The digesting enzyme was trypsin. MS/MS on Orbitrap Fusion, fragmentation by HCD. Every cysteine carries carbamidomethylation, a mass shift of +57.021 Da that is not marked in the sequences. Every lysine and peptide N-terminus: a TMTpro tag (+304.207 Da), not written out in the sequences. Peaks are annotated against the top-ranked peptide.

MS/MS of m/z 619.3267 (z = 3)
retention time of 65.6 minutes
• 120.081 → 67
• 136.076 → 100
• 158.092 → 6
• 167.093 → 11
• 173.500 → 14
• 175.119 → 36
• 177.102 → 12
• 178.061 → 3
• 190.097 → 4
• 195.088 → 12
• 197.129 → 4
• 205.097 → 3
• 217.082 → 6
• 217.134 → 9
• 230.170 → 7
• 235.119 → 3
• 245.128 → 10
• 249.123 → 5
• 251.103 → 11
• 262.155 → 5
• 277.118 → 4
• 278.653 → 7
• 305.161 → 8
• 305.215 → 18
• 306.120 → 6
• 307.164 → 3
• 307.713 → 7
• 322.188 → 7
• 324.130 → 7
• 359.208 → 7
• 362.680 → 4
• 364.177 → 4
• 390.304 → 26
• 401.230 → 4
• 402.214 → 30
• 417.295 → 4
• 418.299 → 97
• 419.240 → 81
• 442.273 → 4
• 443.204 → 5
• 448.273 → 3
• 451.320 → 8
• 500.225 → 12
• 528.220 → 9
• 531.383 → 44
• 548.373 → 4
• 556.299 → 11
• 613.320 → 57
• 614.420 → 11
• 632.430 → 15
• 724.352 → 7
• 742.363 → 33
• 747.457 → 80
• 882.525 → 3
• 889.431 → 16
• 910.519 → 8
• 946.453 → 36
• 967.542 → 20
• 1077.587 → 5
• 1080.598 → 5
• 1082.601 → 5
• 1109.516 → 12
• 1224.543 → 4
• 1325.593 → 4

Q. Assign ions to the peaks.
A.
| m/z | ion |
|---|---|
| 175.12 | y1 |
| 322.19 | y2 |
| 419.24 | y3 |
| 556.30 | y4 |
| 278.65 | y4++ |
| 613.32 | y5 |
| 307.16 | y5++ |
| 742.36 | y6 |
| 889.43 | y7 |
| 946.45 | y8 |
| 1109.52 | y9 |
| 1224.54 | y10 |
| 1325.59 | y11 |
| 418.30 | b1 |
| 531.38 | b2 |
| 632.43 | b3 |
| 747.46 | b4 |
| 910.52 | b5 |
| 967.54 | b6 |
| 158.09 | y1-NH3 |
| 305.16 | y2-NH3 |
| 401.23 | y3-H2O |
| 402.21 | y3-NH3 |
| 724.35 | y6-H2O |
| 362.68 | y6-H2O++ |
| 614.42 | b3-H2O |
| 390.30 | a1 |
| 882.53 | a5 |
| 167.09 | GH-CO internal |
| 177.10 | GF-CO internal |
| 195.09 | GH internal |
| 205.10 | GF internal |
| 217.08 | TD internal |
| 217.13 | PF-CO internal |
| 235.12 | HP internal |
| 245.13 | PF internal |
| 249.12 | FE-CO internal |
| 277.12 | FE internal |
| 306.12 | EGH-H2O internal |
| 324.13 | EGH internal |
| 120.08 | F immonium |
| 136.08 | Y immonium |
| 305.22 | whole tag |

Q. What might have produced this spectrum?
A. ILTDYGFEGHPFR
Conf.: 99%
Close rivals: none found